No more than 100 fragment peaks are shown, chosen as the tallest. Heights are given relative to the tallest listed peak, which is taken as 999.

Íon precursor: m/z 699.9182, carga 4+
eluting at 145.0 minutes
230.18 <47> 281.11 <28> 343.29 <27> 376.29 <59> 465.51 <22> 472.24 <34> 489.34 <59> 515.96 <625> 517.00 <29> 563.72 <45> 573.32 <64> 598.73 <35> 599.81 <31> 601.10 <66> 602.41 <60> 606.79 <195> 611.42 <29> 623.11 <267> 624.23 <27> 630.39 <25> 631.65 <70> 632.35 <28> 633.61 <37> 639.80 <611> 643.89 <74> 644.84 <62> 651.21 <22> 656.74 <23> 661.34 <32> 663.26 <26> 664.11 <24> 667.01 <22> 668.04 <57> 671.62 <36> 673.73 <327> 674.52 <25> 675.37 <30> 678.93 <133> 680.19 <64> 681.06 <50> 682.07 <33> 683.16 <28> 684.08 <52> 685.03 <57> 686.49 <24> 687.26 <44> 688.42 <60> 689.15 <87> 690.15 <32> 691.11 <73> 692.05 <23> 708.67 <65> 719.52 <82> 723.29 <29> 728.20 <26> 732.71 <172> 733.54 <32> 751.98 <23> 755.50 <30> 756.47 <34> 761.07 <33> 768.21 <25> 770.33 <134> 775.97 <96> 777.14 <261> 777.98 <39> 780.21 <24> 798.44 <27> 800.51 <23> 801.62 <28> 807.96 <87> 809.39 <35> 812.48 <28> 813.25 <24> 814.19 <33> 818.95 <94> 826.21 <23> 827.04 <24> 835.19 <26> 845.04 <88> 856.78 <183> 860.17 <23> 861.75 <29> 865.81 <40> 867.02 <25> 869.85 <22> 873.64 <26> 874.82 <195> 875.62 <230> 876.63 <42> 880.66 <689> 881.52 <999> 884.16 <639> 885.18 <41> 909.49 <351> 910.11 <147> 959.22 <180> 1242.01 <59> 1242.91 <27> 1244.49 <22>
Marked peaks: 376.29 -> y1, 489.34 -> y2, 602.41 -> y3, 673.73 -> y4, 515.96 -> y5^2+, 623.11 -> y7^2+, 775.97 -> y14^3+, 818.95 -> y15^3+, 343.29 -> b1, 719.52 -> b8^2+, 777.14 -> b9^2+, 884.16 -> b11^2+, 807.96 -> b15^3+, 874.82 -> b11-18^2+, 732.71 -> b13^3+ or y13^3+
Proposed sequence: [TMT6plex]-LEETYTNK[TMT6plex]DVDK[TMT6plex]ALLK[TMT6plex] (prob. 99%)
Elemental formula: C115[13C]16H218N24[15N]4O37 | Mass error: -0.7 ppm | Intensity explained: 32% | Cleavages seen: 9 of 15 | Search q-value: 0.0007 | Order taken from the database: E3-K8, V10-D11

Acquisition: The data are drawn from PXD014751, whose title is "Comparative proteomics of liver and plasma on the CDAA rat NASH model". Species sampled: Rattus norvegicus. Sample details: strain: Han Wistar (RjHan:WI); time: 12 weeks on diet; diet: CDAA and CSAA animals mixed in one TMT plex. The enzyme used for digestion was trypsin. Instrument: Orbitrap Fusion Lumos (fragmentation by CID). Fragment m/z values are accurate only to about 0.5.